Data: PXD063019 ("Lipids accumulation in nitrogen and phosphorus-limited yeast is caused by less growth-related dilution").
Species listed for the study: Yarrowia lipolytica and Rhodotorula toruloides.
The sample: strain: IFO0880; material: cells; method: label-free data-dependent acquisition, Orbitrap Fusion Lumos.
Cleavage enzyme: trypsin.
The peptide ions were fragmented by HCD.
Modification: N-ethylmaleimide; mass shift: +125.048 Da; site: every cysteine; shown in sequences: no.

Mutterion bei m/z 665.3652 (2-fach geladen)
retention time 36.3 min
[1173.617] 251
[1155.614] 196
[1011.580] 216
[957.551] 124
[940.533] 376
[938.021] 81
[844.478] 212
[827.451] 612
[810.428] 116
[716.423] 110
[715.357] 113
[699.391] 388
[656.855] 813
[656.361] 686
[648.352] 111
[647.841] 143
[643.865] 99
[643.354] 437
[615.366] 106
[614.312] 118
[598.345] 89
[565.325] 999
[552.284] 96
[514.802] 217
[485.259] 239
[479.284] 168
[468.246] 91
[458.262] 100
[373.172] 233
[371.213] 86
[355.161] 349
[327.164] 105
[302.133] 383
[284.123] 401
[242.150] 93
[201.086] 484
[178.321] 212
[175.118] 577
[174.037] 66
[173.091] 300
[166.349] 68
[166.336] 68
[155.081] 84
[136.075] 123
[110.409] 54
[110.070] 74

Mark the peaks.
y1	175.118
y5	615.366
y6	716.423
y7	844.478
y8	957.551
y8^2+	479.284
y9^2+	514.802
y10^2+	565.325
b2	201.086
b3	302.133
b4	373.172
b6	614.312
b7	715.357
b11	1155.614
y3-NH3	371.213
y4-NH3	485.259
y5-NH3	598.345
y6-NH3	699.391
y7-NH3	827.451
y8-NH3	940.533
y9-NH3	1011.580
b3-H2O	284.123
b4-H2O	355.161
b5-H2O	468.246
b8-H2O	810.428
a2	173.091
precursor-H2O^2+	656.361
precursor-NH3^2+	656.855
internal-LQ	242.150

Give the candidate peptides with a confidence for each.
AETALQTLNGRR (confidence 99%)

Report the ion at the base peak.
For m/z 565.325, the assignment is y10^2+: the last 10 residues (TALQTLNGRR), charge 2+.

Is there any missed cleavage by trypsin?
The chain stayed uncut after R11, which makes 1.